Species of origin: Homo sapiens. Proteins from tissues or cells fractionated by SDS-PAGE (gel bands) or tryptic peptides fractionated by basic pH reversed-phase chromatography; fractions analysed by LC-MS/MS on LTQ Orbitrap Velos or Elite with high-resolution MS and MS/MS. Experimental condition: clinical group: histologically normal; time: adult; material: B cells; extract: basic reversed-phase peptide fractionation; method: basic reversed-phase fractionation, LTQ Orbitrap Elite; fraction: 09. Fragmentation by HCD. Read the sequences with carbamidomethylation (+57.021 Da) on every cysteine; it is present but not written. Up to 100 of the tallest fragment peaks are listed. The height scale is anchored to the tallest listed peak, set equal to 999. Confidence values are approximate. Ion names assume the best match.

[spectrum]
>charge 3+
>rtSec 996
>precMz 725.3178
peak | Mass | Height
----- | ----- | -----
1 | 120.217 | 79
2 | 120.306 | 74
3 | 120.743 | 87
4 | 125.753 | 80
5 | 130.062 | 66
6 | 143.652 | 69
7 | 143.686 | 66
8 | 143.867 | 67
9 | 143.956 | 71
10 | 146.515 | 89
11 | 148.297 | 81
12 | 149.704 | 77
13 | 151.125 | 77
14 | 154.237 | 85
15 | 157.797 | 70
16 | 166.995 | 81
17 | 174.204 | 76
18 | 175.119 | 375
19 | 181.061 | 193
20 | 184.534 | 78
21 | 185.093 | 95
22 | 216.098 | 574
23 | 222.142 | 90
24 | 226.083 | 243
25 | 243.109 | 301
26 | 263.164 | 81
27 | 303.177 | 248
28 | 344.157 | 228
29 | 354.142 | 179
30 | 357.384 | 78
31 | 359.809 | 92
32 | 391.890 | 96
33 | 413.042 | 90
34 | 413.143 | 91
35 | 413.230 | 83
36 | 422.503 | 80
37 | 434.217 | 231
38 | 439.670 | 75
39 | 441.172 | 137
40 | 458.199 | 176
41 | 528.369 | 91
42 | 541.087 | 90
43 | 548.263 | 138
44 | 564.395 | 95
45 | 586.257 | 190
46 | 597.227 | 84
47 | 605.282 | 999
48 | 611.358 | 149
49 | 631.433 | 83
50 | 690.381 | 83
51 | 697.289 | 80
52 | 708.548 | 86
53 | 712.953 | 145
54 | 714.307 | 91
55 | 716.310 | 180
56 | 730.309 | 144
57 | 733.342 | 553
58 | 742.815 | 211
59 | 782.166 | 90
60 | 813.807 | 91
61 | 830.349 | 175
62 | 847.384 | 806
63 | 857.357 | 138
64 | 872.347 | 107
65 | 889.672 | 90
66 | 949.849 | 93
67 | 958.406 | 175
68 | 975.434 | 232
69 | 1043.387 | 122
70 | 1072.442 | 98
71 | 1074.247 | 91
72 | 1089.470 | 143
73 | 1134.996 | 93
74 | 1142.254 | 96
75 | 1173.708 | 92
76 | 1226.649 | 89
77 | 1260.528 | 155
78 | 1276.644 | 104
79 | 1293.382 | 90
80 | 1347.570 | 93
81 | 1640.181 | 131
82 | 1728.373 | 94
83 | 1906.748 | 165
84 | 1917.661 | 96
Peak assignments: 175.119: y1 +R, 303.177: y2 +Q, 434.217: y3 +M, 548.263: y4 +N, 605.282: y5 +G, 733.342: y6 +Q, 847.384: y7 +N, 975.434: y8 +Q, 1347.570: y12, 216.098: b2 +SQ, 344.157: b3 +Q, 458.199: b4 +N, 586.257: b5 +Q, 730.309: b7 +SG, 716.310: y6-NH3, 830.349: y7-NH3, 958.406: y8-NH3, 714.307: y13-NH3^2, 742.815: y14-NH3^2, 441.172: b4-NH3, 185.093: int. PS, 243.109: int. QN
ID: SQQNQSGPSGNNQNQGNMQR - high
Chemical formula: C81H132N34O35S
Error: +0.0 ppm
Source protein: TAR DNA-binding protein 43 (TARDBP, Q13148)
Residues: 342-361
Species: Homo sapiens
Order not fixed by the main ion series: S1-Q2, S6-G7, S9-N12